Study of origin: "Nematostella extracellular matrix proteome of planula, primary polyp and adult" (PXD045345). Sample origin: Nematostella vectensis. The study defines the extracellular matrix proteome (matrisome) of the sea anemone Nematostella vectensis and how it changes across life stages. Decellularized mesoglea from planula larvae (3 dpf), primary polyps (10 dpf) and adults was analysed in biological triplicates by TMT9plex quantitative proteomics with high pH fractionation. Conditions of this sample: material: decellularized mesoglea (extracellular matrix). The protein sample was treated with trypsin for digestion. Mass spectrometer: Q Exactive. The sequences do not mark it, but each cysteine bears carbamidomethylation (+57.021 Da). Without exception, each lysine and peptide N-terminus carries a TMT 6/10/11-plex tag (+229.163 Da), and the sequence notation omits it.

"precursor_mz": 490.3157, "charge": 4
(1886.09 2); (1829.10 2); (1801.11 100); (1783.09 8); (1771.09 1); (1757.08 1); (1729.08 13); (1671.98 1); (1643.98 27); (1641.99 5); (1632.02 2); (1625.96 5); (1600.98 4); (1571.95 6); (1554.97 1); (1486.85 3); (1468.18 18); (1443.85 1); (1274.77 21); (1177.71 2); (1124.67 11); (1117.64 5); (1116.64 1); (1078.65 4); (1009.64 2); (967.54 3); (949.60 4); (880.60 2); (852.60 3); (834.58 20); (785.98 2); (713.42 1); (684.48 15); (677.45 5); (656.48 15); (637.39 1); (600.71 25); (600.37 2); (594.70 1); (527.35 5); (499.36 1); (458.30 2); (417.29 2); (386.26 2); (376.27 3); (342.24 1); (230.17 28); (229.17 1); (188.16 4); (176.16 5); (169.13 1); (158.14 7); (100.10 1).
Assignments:
376.27	y1 +K
834.58	y3 +TK
949.60	y4 +D
1078.65	y5 +E
1177.71	y6 +V
1274.77	y7 +P
1632.02	y8 +K
684.48	b2 +PK
880.60	b4 +PV
1009.64	b5 +E
1124.67	b6 +D
656.48	a2
852.60	a4
230.17	cleaved tag
Plausible peptides:
1) PKPVEDTKK (prob. 99%)
PTMs: only the fixed ones
Elemental formula: C78[13C]16H160N16[15N]4O23
Bonds covered: 7 of 8
Taxon: Nematostella vectensis
Observed mass: 1957.234 Da
Stretches of unproven order: T7-K8